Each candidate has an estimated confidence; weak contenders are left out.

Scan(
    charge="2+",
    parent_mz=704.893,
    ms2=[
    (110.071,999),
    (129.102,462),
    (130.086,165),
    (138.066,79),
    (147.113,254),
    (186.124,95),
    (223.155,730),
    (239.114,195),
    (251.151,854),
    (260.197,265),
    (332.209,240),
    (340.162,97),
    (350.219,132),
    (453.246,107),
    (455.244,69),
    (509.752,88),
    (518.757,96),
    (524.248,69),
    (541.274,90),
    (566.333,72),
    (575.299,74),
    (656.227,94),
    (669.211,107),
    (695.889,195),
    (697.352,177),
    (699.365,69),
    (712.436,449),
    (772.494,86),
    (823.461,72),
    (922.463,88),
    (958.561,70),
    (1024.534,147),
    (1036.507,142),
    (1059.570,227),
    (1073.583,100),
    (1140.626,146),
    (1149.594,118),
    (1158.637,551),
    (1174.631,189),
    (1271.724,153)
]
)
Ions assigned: nothing assigned
First choice: no peptide assigned

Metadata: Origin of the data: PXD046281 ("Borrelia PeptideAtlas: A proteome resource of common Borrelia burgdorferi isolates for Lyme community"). In terms of species, the sample is from Borreliella burgdorferi. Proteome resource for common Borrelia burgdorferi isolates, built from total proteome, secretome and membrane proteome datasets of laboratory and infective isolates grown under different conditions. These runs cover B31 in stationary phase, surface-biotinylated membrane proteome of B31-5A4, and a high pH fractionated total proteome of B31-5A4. Conditions of this sample: run type: fraction series; strain: B31-5A4; extract: total proteome, high pH reversed-phase fractionation; fraction: fraction 2.